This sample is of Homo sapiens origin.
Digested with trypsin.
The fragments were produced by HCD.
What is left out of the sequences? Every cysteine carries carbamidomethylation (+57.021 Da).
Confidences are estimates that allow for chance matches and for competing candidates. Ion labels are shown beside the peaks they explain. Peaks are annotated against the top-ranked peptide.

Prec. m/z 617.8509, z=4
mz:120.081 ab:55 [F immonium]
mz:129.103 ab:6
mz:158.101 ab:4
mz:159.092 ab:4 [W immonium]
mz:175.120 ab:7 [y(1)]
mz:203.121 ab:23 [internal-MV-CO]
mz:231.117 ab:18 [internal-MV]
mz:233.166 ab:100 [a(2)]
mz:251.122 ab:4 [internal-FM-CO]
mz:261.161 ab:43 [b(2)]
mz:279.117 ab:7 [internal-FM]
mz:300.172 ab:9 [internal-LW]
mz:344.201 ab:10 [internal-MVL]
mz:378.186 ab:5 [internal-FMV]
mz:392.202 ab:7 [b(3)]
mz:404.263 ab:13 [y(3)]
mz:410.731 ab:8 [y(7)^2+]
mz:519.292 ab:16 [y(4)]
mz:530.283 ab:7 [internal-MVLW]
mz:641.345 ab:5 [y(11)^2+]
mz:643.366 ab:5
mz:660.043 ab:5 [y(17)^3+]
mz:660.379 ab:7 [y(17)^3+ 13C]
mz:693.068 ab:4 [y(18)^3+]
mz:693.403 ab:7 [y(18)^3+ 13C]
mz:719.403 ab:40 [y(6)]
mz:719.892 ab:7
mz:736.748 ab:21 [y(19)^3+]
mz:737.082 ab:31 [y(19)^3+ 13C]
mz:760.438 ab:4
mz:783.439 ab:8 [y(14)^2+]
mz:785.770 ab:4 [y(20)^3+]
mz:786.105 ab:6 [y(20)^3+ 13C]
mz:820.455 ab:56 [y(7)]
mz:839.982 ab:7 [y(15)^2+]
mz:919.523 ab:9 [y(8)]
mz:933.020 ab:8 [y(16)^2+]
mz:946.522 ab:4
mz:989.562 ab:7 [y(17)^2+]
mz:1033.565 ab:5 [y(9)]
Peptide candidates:
1. LFMVLWLKGVTFNVTTVDTKR, very strong
Modified residues: none | Formula: C116H186N28O29S | Error: +3.4 ppm | Explained intensity: 95% | From protein: Chloride intracellular channel protein 1 (CLIC1, O00299) | Measured neutral mass: 2467.374 Da | Residues the ladder does not order: K8-V10, T11-F12, T16-V17, T19-K20